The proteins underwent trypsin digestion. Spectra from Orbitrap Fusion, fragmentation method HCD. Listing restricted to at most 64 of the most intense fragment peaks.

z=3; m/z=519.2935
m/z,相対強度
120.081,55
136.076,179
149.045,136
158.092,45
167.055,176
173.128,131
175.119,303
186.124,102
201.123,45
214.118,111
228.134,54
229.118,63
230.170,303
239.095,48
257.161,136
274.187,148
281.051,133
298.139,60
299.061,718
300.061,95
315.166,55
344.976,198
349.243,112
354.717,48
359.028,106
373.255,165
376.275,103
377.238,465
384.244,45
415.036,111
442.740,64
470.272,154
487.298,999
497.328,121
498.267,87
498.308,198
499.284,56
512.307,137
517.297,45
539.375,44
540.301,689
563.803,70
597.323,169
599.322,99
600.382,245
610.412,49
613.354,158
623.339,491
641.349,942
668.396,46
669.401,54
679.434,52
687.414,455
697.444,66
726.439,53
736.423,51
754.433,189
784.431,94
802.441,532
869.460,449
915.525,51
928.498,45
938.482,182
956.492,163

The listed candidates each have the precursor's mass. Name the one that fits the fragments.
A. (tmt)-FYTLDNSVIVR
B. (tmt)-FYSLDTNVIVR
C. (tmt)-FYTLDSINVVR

C, sequence (tmt)-FYTLDSINVVR. Number of matched b and y ions: 10 for A, 6 for B and 14 for C.

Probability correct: 0.99
Assigned peaks:
- 120.081: immonium F
- 136.076: immonium Y
- 158.092: y1-NH3
- 173.128: internal SI-CO
- 175.119: y1
- 186.124: internal NV-CO
- 201.123: internal SI
- 214.118: internal NV
- 228.134: internal IN
- 229.118: internal LD
- 230.170: tag ion
- 257.161: y2-NH3
- 274.187: y2
- 315.166: internal SIN
- 349.243: a1
- 373.255: y3
- 377.238: b1
- 470.272: y4-NH3
- 487.298: y4
- 512.307: a2
- 540.301: b2
- 600.382: y5
- 613.354: a3
- 623.339: b3-H2O
- 641.349: b3
- 669.401: y6-H2O
- 687.414: y6
- 726.439: a4
- 736.423: b4-H2O
- 754.433: b4
- 784.431: y7-H2O
- 802.441: y7
- 869.460: b5
- 915.525: y8
- 928.498: a6
- 938.482: b6-H2O
- 956.492: b6